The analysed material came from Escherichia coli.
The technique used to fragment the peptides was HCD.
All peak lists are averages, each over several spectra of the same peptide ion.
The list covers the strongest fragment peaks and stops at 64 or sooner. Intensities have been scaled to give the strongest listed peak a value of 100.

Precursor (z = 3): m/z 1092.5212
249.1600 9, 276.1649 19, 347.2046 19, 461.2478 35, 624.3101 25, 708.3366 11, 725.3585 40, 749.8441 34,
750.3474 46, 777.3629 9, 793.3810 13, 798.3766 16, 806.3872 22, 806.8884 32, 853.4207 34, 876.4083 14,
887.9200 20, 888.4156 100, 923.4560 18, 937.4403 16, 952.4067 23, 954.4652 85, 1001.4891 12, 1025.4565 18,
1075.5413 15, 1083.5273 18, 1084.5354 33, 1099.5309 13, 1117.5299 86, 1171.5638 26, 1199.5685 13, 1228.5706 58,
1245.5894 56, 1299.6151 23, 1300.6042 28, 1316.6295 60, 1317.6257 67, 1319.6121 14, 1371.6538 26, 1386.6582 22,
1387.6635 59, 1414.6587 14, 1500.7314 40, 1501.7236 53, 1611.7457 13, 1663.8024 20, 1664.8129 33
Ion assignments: [(276.16, "y2"), (347.20, "y3"), (461.25, "y4"), (624.31, "y5"), (725.36, "y6"), (853.42, "y7"), (954.47, "y8"), (1117.53, "y9"), (1245.59, "y10"), (1316.63, "y11"), (1387.66, "y12"), (1500.73, "y13"), (1663.80, "y14"), (793.38, "b8"), (1084.54, "b10"), (1199.57, "b11"), (750.35, "b14 2+"), (806.89, "b15 2+"), (888.42, "b16 2+"), (708.34, "y6-NH3"), (937.44, "y8-NH3"), (1099.53, "y9-H2O"), (1228.57, "y10-NH3"), (1299.62, "y11-NH3"), (798.38, "b15-NH3 2+"), (1317.63, "b24-H2O 2+"), (1171.56, "a11"), (1300.60, "y11-NH3 M+1"), (1501.72, "y13 M+1"), (1664.81, "y14 M+1")]
Peptide candidates:
* AETYTGGLKYDAN(deam)NIYLAAQYTQTYNATR, toss-up, 50%
* AETYTGGLKYDANN(deam)IYLAAQYTQTYNATR, toss-up, 45%
Source protein: Outer membrane porin C (ompC, P06996)
Position in protein: 239-267